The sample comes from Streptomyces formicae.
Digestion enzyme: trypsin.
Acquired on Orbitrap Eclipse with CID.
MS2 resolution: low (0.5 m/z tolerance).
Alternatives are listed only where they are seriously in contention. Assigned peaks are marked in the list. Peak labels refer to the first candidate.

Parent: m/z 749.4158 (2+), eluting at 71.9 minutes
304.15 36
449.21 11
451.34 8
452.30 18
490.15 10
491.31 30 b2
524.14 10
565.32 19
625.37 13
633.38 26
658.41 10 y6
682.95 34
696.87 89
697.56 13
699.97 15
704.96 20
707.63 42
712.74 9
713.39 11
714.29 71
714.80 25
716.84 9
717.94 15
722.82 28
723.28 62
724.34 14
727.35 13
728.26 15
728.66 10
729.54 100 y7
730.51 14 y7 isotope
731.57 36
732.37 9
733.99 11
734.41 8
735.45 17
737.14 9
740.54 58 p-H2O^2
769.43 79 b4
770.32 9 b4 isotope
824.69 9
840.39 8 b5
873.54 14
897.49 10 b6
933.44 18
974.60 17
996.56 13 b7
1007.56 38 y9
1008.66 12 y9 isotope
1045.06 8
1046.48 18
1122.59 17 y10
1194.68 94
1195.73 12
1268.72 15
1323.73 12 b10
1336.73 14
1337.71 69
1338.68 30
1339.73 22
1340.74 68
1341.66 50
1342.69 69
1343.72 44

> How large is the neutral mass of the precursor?
First m/z − 1.00728, then × 2: 1496.817 Da.

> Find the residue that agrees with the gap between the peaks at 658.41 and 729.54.
The distance between the peaks is 71.13, which fits the residue mass of alanine (A), 71.04.

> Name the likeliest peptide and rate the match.
[+304.2071]-ADYDAGVLTLR (secure, 99%)

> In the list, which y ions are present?
y6, y7, y9 and y10.

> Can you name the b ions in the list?
b2, b4, b5, b6, b7 and b10.

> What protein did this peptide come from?
Putative heat shock protein (KY5_7554, A0A291QLZ7), residues 108 to 118; it is shared, with other genes numbering 1.